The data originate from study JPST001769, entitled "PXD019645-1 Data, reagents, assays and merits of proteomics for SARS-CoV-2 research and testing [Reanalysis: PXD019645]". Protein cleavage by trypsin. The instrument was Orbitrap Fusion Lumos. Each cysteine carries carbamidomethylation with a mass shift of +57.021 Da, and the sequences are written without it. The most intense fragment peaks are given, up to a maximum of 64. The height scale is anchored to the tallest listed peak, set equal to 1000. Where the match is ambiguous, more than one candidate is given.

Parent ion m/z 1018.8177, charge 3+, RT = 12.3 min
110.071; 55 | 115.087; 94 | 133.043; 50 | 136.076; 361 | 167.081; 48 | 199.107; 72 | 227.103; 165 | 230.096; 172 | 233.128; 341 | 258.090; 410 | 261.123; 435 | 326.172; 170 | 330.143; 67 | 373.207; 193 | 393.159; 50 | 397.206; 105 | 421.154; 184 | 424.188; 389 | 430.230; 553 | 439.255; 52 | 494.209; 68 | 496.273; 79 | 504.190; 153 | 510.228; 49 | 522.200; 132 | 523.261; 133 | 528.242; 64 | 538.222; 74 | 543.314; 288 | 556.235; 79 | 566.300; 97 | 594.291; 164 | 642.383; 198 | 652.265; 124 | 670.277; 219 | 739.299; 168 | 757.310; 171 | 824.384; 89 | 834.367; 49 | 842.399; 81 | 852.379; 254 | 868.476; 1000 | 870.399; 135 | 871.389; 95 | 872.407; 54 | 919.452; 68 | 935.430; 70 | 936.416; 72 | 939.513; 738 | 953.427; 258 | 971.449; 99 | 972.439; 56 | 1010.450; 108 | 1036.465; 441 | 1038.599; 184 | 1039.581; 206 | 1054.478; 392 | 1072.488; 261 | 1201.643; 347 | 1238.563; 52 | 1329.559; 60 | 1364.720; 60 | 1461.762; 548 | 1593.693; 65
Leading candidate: ETTSHNSLTTPCYTPYYVAPEVLGPEK
Match confidence: 0.99
Mods: only the fixed ones; Chemical formula: C136H204N32O46S; Calculated mass: 3053.4328 Da; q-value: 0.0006; Order taken from the database: E1-H5, P11-C12, Y13-T14, Y17-V18, P20-E21, P25-K27
What each peak is:
110.071; 55 <H immonium> | 115.087; 94 <?> | 133.043; 50 <C(cam) immonium> | 136.076; 361 <Y immonium> | 167.081; 48 <?> | 199.107; 72 <internal-TP> | 227.103; 165 <internal-PE> | 230.096; 172 <internal-PC-CO> | 233.128; 341 <internal-PY-CO> | 258.090; 410 <internal-PC> | 261.123; 435 <internal-PY> | 326.172; 170 <internal-PEV> | 330.143; 67 <?> | 373.207; 193 <y3> | 393.159; 50 <?> | 397.206; 105 <internal-VAPE> | 421.154; 184 <internal-PCY> | 424.188; 389 <internal-PYY> | 430.230; 553 <y4> | 439.255; 52 <internal-PEVL> | 494.209; 68 <?> | 496.273; 79 <internal-PEVLG> | 504.190; 153 <?> | 510.228; 49 <?> | 522.200; 132 <internal-TPCY> | 523.261; 133 <?> | 528.242; 64 <b10-NH3^2> | 538.222; 74 <b5-H2O> | 543.314; 288 <y5> | 556.235; 79 <b5> | 566.300; 97 <?> | 594.291; 164 <internal-PYYVA> | 642.383; 198 <y6> | 652.265; 124 <b6-H2O> | 670.277; 219 <b6> | 739.299; 168 <b7-H2O> | 757.310; 171 <b7> | 824.384; 89 <?> | 834.367; 49 <?> | 842.399; 81 <a8> | 852.379; 254 <b8-H2O> | 868.476; 1000 <y8> | 870.399; 135 <b8> | 871.389; 95 <?> | 872.407; 54 <?> | 919.452; 68 <?> | 935.430; 70 <?> | 936.416; 72 <?> | 939.513; 738 <y9> | 953.427; 258 <b9-H2O> | 971.449; 99 <b9> | 972.439; 56 <?> | 1010.450; 108 <?> | 1036.465; 441 <?> | 1038.599; 184 <?> | 1039.581; 206 <?> | 1054.478; 392 <b10-H2O> | 1072.488; 261 <b10> | 1201.643; 347 <y11> | 1238.563; 52 <?> | 1329.559; 60 <b12> | 1364.720; 60 <y12> | 1461.762; 548 <y13> | 1593.693; 65 <b14>